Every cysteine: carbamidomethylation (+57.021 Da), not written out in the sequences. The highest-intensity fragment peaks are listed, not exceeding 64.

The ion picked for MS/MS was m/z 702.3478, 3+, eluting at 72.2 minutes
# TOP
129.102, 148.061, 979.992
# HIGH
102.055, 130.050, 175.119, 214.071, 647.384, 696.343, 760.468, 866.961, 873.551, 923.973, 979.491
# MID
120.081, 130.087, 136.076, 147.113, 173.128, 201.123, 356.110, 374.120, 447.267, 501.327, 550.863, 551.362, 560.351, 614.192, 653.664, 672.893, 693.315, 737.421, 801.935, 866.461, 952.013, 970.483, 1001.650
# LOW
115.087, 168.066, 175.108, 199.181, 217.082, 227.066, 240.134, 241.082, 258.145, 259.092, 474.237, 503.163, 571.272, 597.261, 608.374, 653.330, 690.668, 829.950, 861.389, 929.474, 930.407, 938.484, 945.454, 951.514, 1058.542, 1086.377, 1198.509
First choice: [Acetyl]-SEDEEEEDVKLLSISGKR
Estimated probability: 99%
Modifications: acetylation on the N-terminus | Calculated mass: 2104.0172 Da | Error: +2.1 ppm | Share of listed intensity explained: 62% | Backbone bonds with an ion: 15 of 17 | Taxon: Homo sapiens | Neutral mass: 2104.022 Da | Order not fixed by the main ion series: S15-K17
Interpreted peaks: a1 (102.06); b1 (130.05); int LS-CO (173.13); y1 (175.12); int LS (201.12); int ISG-H2O (240.13); b2-H2O (241.08); int ISG (258.15); b2 (259.09); b3-H2O (356.11); b3 (374.12); y4 (447.27); y9++ (501.33); b4 (503.16); y10++ (550.86); y10++ isotope (551.36); y5 (560.35); y11++ (608.37); b5-H2O (614.19); y6 (647.38); y12++ (672.89); parent-H2O+++ (696.34); y13++ (737.42); y7 (760.47); y14++ (801.94); y15++ (866.46); y15++ isotope (866.96); y8 (873.55); y16++ (923.97); y17-H2O++ (979.49); y17-H2O++ isotope (979.99); y9 (1001.65); b9-H2O (1086.38)

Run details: The sample originates from Homo sapiens. K562 nuclei, UV-crosslinked (0.4 J/cm2) or not; serial poly(A) capture, RNase digestion; trypsin; direct injection or SAX pH fractions (or SCX for nuclear/cytoplasmic proteomes); nanoLC C18 180 min, Q Exactive Plus, DDA top12. Conditions of this sample: strain: K562; material: nuclear fraction; extract: total protein; method: nanoLC-MS/MS Q Exactive Plus, data-dependent. Spectra were acquired by HCD fragmentation.